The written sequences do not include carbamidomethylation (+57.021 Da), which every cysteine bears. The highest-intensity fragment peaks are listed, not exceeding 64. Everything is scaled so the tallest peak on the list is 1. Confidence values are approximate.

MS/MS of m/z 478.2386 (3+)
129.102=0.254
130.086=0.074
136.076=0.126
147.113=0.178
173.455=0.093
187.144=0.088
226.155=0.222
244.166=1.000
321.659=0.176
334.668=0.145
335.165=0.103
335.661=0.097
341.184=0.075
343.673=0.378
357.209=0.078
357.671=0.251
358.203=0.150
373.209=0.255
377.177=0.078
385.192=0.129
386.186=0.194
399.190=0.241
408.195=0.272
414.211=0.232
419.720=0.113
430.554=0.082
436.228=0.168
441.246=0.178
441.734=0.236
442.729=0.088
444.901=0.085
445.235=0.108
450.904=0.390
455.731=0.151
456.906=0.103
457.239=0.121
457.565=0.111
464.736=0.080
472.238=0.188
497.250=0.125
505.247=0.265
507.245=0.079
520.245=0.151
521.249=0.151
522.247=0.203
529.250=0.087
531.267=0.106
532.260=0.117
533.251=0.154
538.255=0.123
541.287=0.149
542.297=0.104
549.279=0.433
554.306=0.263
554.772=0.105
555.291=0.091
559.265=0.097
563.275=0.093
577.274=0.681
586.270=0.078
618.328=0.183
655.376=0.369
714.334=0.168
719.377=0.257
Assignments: y1 +K at 147.113 | y2 +P at 244.166 | y4 +M[Oxidation]N at 505.247 | y5 +L at 618.328 | y6 +T at 719.377 | y10+++ at 430.554 | b3 +[Acetyl]-TRN at 414.211 | b4 +Y at 577.274 | b5 +H at 714.334 | b5++ at 357.671 | b6++ +T at 408.195 | b7++ +L at 464.736 | b8++ +M[Oxidation] at 538.255 | y1-H2O at 129.102 | y1-NH3 at 130.086 | y2-H2O at 226.155 | y3-NH3 at 341.184 | y4-CH4SO at 441.246 | y6-CH4SO at 655.376 | y7-H2O++ at 419.720 | b4-H2O at 559.265 | b6-H2O++ at 399.190 | b7-H2O++ at 455.731 | b8-H2O++ at 529.250 | b9-H2O++ at 586.270 | a4 at 549.279 | precursor-CH4SO+++ at 456.906 | precursor-H2O+++ at 472.238 | Imm-Y at 136.076 | precursor-CH4SO+++ M+1 at 457.239
Candidates, best first:
* [Acetyl]-TRNYHTLM[Oxidation]NPK [moderate, 75%]

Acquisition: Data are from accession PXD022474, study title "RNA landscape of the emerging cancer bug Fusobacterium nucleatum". Sample origin: Fusobacterium nucleatum subsp. nucleatum ATCC 23726. Sample conditions: strain: ATCC 23726. Proteolytic enzyme: trypsin. For these measurements the instrument was Orbitrap Fusion and fragmentation was done by HCD.